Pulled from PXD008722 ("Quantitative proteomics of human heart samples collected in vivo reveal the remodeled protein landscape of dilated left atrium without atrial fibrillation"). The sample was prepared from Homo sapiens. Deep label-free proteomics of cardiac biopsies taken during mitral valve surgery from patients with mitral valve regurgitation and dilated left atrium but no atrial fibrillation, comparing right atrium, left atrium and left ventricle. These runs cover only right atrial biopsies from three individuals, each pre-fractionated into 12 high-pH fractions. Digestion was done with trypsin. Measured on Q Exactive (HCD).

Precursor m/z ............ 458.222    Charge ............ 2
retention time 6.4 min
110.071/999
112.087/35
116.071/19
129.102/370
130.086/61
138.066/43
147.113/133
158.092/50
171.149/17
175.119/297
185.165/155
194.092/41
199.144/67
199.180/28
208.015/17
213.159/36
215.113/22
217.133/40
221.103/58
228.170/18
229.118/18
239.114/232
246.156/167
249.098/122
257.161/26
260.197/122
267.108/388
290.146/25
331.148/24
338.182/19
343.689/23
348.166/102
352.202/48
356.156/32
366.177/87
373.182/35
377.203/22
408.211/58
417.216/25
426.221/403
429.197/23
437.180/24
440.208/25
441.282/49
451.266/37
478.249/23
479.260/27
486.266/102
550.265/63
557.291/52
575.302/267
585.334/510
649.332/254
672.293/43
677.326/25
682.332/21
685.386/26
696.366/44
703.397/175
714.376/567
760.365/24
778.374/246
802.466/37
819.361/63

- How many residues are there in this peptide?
  A total of 7 residues.

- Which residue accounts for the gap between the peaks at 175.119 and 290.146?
  Here the gap is 115.027, a match for aspartate (D) with its residue mass of 115.027.

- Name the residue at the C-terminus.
  Arginine (R)

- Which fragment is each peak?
  y1	175.119
y2	290.146
y3	437.180
y4	550.265
y5	649.332
y6	778.374
b2	267.108
b3	366.177
b4	479.260
y1-NH3	158.092
y3-CH4SO	373.182
y4-CH4SO	486.266
y5-CH4SO	585.334
y6-CH4SO	714.376
y6-H2O	760.365
b2-H2O	249.098
b3-H2O	348.166
b6-CH4SO	677.326
a2	239.114
a3	338.182
a4	451.266
p-CH4SO²⁺	426.221
int. VI-CO	185.165
int. VI	213.159
int. EV	229.118
imm. H	110.071
imm. R-NH3	112.087

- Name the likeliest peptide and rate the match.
  HEVIM[+15.9949]DR
Chance of being right: 99%

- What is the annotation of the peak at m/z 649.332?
  The identity of the m/z 649.332 peak is y5: the last 5 residues (VIMDR), charge 1+.

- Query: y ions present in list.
  y1, y2, y3, y4, y5 and y6.

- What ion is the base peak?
  At m/z 110.071: imm. H, corresponding to the immonium ion of histidine.